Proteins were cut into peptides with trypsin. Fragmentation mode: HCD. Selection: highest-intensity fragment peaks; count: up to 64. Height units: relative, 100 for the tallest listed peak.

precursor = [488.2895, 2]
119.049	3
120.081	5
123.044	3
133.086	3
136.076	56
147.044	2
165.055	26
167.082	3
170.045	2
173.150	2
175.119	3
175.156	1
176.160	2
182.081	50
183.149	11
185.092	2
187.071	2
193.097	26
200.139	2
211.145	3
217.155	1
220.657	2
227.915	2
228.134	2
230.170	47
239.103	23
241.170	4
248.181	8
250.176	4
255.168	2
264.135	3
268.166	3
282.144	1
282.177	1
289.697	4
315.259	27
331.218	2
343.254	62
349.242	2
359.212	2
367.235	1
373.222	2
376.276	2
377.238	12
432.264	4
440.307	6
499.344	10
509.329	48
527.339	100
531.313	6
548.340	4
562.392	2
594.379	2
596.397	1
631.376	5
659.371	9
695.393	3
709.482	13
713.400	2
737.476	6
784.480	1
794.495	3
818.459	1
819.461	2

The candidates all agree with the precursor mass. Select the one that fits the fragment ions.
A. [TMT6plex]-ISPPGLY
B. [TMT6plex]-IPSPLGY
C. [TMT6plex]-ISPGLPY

B ([TMT6plex]-IPSPLGY). The matched b and y ions number 4 for A, 7 for B and 4 for C.

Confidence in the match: 90%
Fragment ions:
mz,ion
182.081,y1
239.103,y2
343.254,b1
440.307,b2
527.339,b3
737.476,b5
794.495,b6
509.329,b3-H2O
315.259,a1
499.344,a3
709.482,a5
167.082,internal PS-H2O
183.149,internal PL-CO
185.092,internal PS
211.145,internal PL
264.135,internal PSP-H2O
268.166,internal PLG
282.144,internal PSP
136.076,imm. Y
230.170,tag ion